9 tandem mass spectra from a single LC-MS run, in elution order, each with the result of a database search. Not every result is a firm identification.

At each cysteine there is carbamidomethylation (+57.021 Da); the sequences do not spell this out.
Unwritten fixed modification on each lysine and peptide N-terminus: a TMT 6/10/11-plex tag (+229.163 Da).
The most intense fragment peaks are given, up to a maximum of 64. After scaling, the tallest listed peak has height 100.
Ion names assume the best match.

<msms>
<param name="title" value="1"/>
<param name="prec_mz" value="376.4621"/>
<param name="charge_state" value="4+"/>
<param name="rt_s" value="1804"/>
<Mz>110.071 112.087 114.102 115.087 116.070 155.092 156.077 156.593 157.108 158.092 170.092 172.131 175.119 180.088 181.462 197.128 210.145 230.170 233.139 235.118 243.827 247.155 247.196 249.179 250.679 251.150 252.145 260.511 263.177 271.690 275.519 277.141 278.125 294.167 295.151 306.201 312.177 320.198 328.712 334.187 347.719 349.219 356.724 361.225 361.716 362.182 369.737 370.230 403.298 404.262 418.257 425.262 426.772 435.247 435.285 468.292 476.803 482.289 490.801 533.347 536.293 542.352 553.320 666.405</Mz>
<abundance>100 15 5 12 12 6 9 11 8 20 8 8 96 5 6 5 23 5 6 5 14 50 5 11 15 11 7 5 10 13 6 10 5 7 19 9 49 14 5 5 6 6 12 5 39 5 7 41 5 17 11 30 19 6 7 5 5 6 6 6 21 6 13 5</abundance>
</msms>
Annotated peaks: 110.071 [immonium H], 112.087 [immonium R-NH3], 156.593 [y2(2+)], 157.108 [y1-H2O], 158.092 [y1-NH3], 175.119 [y1], 181.462 [b2(3+)], 230.170 [cleaved tag], 251.150 [LH internal], 263.177 [b2-NH3(2+)], 271.690 [b2(2+)], 294.167 [y2-H2O], 295.151 [y2-NH3], 312.177 [y2], 320.198 [b3-NH3(2+)], 328.712 [b3(2+)], 370.230 [b4-H3PO4(2+)], 425.262 [y3], 426.772 [b5-H3PO4(2+)], 490.801 [b6-H3PO4(2+)], 536.293 [y4-NH3], 553.320 [y4], 666.405 [y5]
Likeliest peptide: RRNT(ph)LQLHR
Conf.: very strong
Monoisotopic mass: 1501.8194 Da; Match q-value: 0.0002; Stretches of unproven order: R1-R2

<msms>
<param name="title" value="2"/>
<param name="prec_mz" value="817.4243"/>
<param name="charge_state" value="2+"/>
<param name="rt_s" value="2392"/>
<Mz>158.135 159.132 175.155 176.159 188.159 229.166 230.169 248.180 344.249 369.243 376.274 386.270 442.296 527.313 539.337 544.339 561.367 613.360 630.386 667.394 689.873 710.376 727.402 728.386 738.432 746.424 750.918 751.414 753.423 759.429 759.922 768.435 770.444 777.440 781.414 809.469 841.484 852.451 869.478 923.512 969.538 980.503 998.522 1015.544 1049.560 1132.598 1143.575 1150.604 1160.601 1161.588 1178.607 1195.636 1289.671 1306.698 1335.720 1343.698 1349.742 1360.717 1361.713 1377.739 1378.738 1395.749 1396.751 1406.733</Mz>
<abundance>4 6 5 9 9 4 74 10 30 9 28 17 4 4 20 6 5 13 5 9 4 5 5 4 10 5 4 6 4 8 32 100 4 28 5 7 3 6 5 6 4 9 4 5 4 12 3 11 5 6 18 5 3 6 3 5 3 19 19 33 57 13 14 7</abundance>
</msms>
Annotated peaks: 230.169 [cleaved tag], 376.274 [y1], 386.270 [b1], 527.313 [b3-NH3], 539.337 [y2], 544.339 [b3], 613.360 [b4-H3PO4], 667.394 [y3], 727.402 [b5-H3PO4], 738.432 [y4], 768.435 [prec-H3PO4(2+)], 809.469 [y5], 869.478 [b7-H3PO4], 923.512 [y6], 1049.560 [y8-H3PO4], 1150.604 [y9-H3PO4], 1160.601 [b9-H3PO4]
Likeliest peptide: RTGS(ph)NAAQYK
Conf.: very strong
Monoisotopic mass: 1632.8391 Da; Stretches of unproven order: T2-G3

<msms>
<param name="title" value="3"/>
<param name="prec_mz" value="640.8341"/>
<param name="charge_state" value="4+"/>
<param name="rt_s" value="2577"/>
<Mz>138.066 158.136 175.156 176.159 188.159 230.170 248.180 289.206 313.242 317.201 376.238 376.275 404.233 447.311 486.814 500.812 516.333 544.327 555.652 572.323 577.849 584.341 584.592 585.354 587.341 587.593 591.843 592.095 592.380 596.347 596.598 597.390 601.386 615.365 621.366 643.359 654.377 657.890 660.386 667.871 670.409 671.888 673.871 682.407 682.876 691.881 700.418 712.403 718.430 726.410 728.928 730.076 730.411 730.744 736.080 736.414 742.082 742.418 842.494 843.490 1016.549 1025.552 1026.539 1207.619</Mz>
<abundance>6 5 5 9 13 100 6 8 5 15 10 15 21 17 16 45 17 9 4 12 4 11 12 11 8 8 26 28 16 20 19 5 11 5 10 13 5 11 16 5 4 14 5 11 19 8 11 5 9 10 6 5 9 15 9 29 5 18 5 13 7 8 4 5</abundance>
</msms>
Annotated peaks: 230.170 [cleaved tag], 289.206 [a1], 317.201 [b1], 376.238 [a2], 376.275 [y1], 404.233 [b2], 447.311 [y2], 500.812 [b6(2+)], 516.333 [y3-H3PO4], 544.327 [a4], 572.323 [b4], 577.849 [b8(2+)], 597.390 [PAAK internal], 615.365 [a5], 621.366 [b9(2+)], 643.359 [b5], 671.888 [b10(2+)], 700.418 [y5-H3PO4]
Likeliest peptide: SSPAAKPGSTPS(ph)RPSS(ph)AK
Conf.: moderate
Other candidates: SSPAAKPGST(ph)PSRPSS(ph)AK (very weak); SSPAAKPGSTPS(ph)RPS(ph)SAK (very weak)
The fragments leave the site open.

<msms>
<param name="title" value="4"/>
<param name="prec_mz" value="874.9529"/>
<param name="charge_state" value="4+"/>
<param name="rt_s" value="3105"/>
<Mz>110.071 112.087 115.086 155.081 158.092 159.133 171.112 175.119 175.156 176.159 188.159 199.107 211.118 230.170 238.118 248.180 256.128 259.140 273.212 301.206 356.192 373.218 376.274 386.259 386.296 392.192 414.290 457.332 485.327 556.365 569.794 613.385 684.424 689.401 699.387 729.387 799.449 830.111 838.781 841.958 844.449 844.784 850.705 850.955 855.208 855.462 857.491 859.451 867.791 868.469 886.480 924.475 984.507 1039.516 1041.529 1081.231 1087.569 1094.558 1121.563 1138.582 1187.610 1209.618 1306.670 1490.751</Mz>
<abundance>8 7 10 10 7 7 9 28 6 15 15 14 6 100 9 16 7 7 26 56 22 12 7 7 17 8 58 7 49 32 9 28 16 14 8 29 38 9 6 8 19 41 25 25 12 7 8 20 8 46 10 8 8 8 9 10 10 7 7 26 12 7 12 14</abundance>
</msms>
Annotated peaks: 112.087 [immonium R-NH3], 155.081 [PG internal], 158.092 [y1-NH3], 171.112 [TP-CO internal], 175.119 [y1], 199.107 [TP internal], 230.170 [cleaved tag], 238.118 [SPA-H2O internal], 256.128 [SPA internal], 259.140 [y2-NH3], 273.212 [a1], 301.206 [b1], 356.192 [y3-NH3], 373.218 [y3], 386.296 [a2], 414.290 [b2], 457.332 [a3], 485.327 [b3], 556.365 [b4], 569.794 [y12(2+)], 613.385 [b5], 684.424 [b6], 729.387 [y7], 799.449 [b7], 859.451 [y18(2+)], 868.469 [b8-H2O], 886.480 [b8], 984.507 [y10], 1041.529 [y11], 1121.563 [y12-NH3], 1138.582 [y12], 1209.618 [y13], 1306.670 [y14], 1490.751 [y16]
Likeliest peptide: ALAAGADSPKT(ph)EEARPSPAPGPGTPTGTPTR
Conf.: moderate
Other candidates: ALAAGADS(ph)PKTEEARPSPAPGPGTPTGTPTR (very weak)
The fragments leave the site open.

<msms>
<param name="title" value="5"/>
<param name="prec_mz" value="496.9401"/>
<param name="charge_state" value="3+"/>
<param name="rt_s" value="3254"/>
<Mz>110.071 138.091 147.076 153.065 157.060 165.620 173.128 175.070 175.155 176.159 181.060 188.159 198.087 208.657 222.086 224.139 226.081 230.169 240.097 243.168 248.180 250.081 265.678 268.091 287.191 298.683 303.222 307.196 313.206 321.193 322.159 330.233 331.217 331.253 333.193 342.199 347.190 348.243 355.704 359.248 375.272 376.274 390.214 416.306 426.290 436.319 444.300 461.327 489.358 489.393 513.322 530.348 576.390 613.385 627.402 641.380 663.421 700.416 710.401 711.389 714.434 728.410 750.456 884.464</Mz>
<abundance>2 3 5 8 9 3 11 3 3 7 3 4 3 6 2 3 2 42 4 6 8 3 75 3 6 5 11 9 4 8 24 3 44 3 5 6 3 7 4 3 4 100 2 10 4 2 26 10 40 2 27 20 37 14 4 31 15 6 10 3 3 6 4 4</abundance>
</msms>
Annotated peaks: 147.076 [SS-CO internal], 157.060 [SS-H2O internal], 175.070 [SS internal], 230.169 [cleaved tag], 303.222 [a1], 331.217 [b1], 359.248 [y1-NH3], 376.274 [y1], 416.306 [a2], 426.290 [b2-H2O], 444.300 [b2], 489.358 [y2], 513.322 [b3-H3PO4], 576.390 [y3], 641.380 [b4-H3PO4], 663.421 [y4], 728.410 [b5-H3PO4], 750.456 [y5]
Likeliest peptide: TIS(ph)QSSSLK
Conf.: very strong
Monoisotopic mass: 1487.8002 Da; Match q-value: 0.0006; Stretches of unproven order: S3-Q4

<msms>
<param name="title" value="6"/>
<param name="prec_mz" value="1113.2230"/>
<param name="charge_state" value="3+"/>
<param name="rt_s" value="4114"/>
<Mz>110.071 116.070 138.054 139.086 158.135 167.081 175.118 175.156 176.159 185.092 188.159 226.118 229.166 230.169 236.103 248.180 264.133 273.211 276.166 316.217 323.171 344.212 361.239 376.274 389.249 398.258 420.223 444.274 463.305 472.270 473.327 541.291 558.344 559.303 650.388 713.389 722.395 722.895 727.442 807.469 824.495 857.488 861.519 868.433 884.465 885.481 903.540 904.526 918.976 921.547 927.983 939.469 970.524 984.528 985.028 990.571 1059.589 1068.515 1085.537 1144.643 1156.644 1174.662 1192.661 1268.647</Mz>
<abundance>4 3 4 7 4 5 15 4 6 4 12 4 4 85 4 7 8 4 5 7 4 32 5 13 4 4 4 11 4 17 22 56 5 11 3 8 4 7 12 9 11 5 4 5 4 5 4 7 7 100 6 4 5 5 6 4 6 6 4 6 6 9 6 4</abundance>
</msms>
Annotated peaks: 167.081 [PS-H2O internal], 175.118 [y1], 185.092 [PS internal], 226.118 [PQ internal], 230.169 [cleaved tag], 276.166 [y2], 316.217 [a1], 323.171 [PPQ internal], 344.212 [b1], 389.249 [y3], 420.223 [PPPQ internal], 444.274 [a2], 472.270 [b2], 541.291 [b3-H3PO4], 558.344 [AEK internal], 650.388 [PPQLLT internal], 713.389 [b9-H3PO4(2+)], 727.442 [y6], 807.469 [y7-NH3], 824.495 [y7], 868.433 [b6-H3PO4], 884.465 [b13-H3PO4(2+)], 885.481 [PTEAEK internal], 903.540 [y8-H2O], 904.526 [y8-NH3], 921.547 [y8], 927.983 [b14-H3PO4(2+)], 939.469 [b7-H3PO4], 984.528 [b15-H3PO4(2+)], 985.028 [b15-H3PO4(2+) 13C], 990.571 [y9-H3PO4], 1068.515 [b8-H3PO4], 1174.662 [y11-H3PO4]
Likeliest peptide: NQS(ph)PTEAEKPASSSLPSS(ph)PPPQLLTR
Conf.: weak
Other candidates: NQSPT(ph)EAEKPASSSLPSS(ph)PPPQLLTR (very weak)
The fragments leave the site open.

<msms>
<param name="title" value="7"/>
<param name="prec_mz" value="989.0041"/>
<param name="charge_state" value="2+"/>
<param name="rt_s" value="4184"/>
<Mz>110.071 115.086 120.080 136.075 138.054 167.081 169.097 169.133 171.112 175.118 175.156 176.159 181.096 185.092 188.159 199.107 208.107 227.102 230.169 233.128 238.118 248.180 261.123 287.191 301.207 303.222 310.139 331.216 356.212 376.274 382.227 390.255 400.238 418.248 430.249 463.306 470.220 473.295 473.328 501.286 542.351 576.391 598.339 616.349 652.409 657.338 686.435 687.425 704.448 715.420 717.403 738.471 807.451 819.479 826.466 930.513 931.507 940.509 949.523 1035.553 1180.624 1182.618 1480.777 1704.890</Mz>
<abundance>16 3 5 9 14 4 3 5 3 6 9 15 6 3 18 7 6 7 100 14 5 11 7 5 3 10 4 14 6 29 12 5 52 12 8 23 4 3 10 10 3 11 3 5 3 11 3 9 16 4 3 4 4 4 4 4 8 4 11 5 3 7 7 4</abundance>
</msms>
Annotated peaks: 120.080 [immonium F], 230.169 [cleaved tag], 303.222 [a1], 331.216 [b1], 376.274 [y1], 390.255 [a2], 400.238 [b2-H2O], 418.248 [b2], 463.306 [y2], 576.391 [y3], 598.339 [b4-H3PO4], 686.435 [y4-H2O], 687.425 [y4-NH3], 704.448 [y4], 819.479 [y5], 930.513 [y6-H2O], 931.507 [b7-H3PO4], 1035.553 [y7], 1182.618 [y8]
Likeliest peptide: TSPT(ph)VFSEDQLSK
Conf.: weak
Other candidates: TSPTVFS(ph)EDQLSK (very weak); TS(ph)PTVFSEDQLSK (very weak)
The fragments leave the site open.

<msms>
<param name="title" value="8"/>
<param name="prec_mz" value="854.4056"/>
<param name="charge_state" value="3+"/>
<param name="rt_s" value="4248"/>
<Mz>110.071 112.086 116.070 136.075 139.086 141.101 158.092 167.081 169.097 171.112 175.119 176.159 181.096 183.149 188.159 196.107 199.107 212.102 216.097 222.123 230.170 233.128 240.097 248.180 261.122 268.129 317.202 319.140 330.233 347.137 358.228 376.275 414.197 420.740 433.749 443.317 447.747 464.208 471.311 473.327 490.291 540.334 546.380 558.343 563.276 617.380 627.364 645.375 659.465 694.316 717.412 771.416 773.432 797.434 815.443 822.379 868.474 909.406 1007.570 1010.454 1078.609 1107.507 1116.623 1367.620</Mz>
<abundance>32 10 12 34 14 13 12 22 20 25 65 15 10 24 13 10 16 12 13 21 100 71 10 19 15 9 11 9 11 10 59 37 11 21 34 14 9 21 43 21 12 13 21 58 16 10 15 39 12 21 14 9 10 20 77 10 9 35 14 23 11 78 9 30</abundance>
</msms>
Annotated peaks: 112.086 [immonium R-NH3], 136.075 [immonium Y], 141.101 [AP-CO internal], 158.092 [y1-NH3], 169.097 [AP internal], 171.112 [PT-CO internal], 175.119 [y1], 181.096 [PT-H2O internal], 199.107 [PT internal], 216.097 [SQ internal], 230.170 [cleaved tag], 233.128 [PY-CO internal], 261.122 [PY internal], 330.233 [a1], 347.137 [SQM internal], 358.228 [b1], 414.197 [PTSQ internal], 443.317 [a2], 464.208 [y4], 471.311 [b2], 540.334 [b3-H2O], 558.343 [b3], 563.276 [y5], 617.380 [a4], 627.364 [b4-H2O], 645.375 [b4], 694.316 [y6], 815.443 [b6-H3PO4], 822.379 [y7], 909.406 [y8], 1010.454 [y9], 1107.507 [y10], 1367.620 [y12]
Likeliest peptide: QLSSTS(ph)PLAPYPTSQMVSSDR
Conf.: weak
Other candidates: QLSST(ph)SPLAPYPTSQMVSSDR (very weak)
The fragments leave the site open.

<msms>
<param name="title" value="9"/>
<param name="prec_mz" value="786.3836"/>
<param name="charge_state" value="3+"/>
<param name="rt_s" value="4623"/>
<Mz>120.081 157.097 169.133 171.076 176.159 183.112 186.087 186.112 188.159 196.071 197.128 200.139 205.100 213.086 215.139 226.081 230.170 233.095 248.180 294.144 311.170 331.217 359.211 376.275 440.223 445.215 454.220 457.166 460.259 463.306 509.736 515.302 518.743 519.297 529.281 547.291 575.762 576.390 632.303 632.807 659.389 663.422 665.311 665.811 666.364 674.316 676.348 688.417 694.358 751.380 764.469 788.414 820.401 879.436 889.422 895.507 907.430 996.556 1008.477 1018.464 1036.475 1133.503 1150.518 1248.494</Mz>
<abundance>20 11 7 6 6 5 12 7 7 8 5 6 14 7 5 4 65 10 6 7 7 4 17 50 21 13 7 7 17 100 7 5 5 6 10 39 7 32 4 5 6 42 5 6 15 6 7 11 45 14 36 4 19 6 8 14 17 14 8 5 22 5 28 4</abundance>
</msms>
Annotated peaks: 120.081 [immonium F], 197.128 [IT-H2O internal], 205.100 [TM-CO internal], 215.139 [IT internal], 230.170 [cleaved tag], 233.095 [TM internal], 331.217 [a1], 359.211 [b1], 376.275 [y1], 460.259 [b2], 463.306 [y2], 519.297 [a3], 529.281 [b3-H2O], 547.291 [b3], 576.390 [y3], 663.422 [y4], 666.364 [a4], 676.348 [b4-H2O], 694.358 [b4], 751.380 [b5], 764.469 [y5], 820.401 [b6-H3PO4], 895.507 [y6], 907.430 [b7-H3PO4], 996.556 [y7], 1036.475 [b8-H3PO4], 1150.518 [b9-H3PO4], 1248.494 [b9]
Likeliest peptide: ETSFGS(ph)SENITMTSLSK
Conf.: moderate
Other candidates: ETSFGSS(ph)ENITMTSLSK (very weak)
The fragments leave the site open.

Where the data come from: Species of origin: Homo sapiens. Four biliary tract cancer cell lines were treated with the LAT1-specific inhibitor JPH203 to examine changes in protein expression and phosphorylation signalling. Treated and control samples of each cell line were labelled with tandem mass tags and analysed as whole proteome and as IMAC-enriched phosphoproteome, each labelled set split into several fractions. Sample details: strain: KKU-100; material: biliary tract cancer cells; extract: IMAC phosphopeptide enrichment. Proteins were subjected to digestion with trypsin. The instrument used was Q Exactive.